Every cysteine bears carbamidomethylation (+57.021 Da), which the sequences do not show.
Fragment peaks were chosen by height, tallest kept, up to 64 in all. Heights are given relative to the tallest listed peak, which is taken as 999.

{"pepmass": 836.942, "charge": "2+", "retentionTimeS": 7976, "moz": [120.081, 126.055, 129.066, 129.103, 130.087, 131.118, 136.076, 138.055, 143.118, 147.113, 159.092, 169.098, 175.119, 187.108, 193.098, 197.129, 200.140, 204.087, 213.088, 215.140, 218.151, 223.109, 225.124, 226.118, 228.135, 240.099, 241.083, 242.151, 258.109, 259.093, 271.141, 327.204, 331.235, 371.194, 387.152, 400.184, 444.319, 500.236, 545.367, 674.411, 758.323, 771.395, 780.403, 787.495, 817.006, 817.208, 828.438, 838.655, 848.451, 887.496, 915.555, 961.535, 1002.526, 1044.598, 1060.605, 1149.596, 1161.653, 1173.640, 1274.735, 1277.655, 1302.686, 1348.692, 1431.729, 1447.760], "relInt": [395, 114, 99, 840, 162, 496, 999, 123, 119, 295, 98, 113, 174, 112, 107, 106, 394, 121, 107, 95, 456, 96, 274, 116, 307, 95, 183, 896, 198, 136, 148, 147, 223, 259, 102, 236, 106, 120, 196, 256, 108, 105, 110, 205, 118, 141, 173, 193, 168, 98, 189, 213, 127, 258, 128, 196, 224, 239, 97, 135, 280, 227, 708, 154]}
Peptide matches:
1. IQEQ(+0.98)EEQIETLIAK, probability 0.99
Explained intensity: 48% | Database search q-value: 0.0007 | Protein match: Paramyosin (100174848, B3VTP0) | Location: 322-335 | Neutral mass: 1671.869 Da
Peak identities: 242.15 = b2, 129.10 = y1-H2O, 1431.73 = y12, 218.15 = y2, 200.14 = y2-H2O, 147.11 = y1, 1302.69 = y11, 225.12 = b2-NH3, 371.19 = b3, 1044.60 = y9, 674.41 = y6, 1173.64 = y10, 331.24 = y3, 787.50 = y7, 545.37 = y5, 915.56 = y8, 130.09 = y1-NH3, 500.24 = b4, 780.40 = y13 2+, 758.32 = b6, 444.32 = y4, 771.40 = y13-H2O 2+, 387.15 = int. QEQ(+0.98)

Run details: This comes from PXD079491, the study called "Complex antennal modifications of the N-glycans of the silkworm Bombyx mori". The sample analysed here came from Bombyx mori. Experimental condition: extract: HILIC glycopeptide enrichment, trypsin in-solution digest. Peptides were generated by digestion with trypsin. Precursors were fragmented using HCD; instrument: Q Exactive HF.